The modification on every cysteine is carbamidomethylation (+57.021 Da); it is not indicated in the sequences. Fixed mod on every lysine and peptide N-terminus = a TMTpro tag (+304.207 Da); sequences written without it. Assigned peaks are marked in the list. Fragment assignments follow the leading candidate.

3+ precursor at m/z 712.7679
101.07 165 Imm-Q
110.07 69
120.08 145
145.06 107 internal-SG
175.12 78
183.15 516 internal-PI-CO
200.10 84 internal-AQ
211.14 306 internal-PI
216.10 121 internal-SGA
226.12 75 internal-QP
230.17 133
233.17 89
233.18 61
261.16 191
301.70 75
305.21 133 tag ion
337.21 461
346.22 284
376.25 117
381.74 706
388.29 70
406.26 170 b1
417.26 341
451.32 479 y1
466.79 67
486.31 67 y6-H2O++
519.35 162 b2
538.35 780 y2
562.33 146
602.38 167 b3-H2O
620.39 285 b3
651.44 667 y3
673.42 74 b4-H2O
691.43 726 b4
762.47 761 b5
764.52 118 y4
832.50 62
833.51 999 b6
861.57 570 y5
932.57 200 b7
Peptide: TLTAAAVSGAQPILSK (prob. 99%)
Modified residues: only the fixed ones
Intensity explained: 71%
Protein match: Perilipin-3 (PLIN3, O60664)
Protein positions: 69-84
Organism: Homo sapiens
Residues whose order the peaks leave open: S8-Q11

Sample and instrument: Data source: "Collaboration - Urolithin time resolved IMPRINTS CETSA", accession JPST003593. Taxon: Homo sapiens. Time-resolved IMPRINTS-CETSA was used to profile changes in protein thermal stability and abundance in HEK293 cells treated with urolithin. Cells from three biological replicates treated with DMSO or urolithin for 30 min, 2 h, 6 h and 12 h were heated and multiplexed with TMT16 labels, and each multiplex was fractionated before LC-MS. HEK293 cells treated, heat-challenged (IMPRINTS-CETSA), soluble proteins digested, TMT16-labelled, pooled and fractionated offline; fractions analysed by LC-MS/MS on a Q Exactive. Conditions of this sample: strain: HEK293; material: cells; fraction: 18. The digestion used trypsin. Precursors were fragmented using HCD; instrument: Q Exactive.